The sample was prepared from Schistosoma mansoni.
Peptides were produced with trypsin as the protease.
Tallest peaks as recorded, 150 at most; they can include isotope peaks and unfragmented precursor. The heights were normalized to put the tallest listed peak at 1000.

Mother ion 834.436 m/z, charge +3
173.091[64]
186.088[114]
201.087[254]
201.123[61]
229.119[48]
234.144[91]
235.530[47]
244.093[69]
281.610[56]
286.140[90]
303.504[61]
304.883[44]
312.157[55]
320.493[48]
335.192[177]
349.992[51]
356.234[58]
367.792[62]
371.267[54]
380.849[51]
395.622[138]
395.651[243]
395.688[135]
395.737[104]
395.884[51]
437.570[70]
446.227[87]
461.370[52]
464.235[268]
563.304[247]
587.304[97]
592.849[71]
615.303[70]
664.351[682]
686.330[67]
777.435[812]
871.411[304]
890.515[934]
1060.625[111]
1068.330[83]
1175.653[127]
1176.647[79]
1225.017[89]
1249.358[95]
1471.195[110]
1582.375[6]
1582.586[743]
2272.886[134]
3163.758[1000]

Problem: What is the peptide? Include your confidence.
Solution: AEISDVANAVLDGADGLILTVETSK 99%

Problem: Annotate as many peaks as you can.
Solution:
890.515  y8
777.435  y7
664.351  y6
871.411  b9
464.235  y4
201.087  b2
563.304  y5
335.192  y3
1175.653  y11
186.088  AN internal
1060.625  y10
587.304  a6
234.144  y2
286.140  DVA internal
446.227  y4-H2O
1176.647  y11 isotope
615.303  b6
244.093  DGA internal
686.330  b7
173.091  a2
201.123  IS internal
229.119  LD internal

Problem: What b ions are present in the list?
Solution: b2, b6, b7 and b9.

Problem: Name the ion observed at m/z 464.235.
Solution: m/z 464.235 represents y4, namely the last 4 residues (ETSK), charge 1+.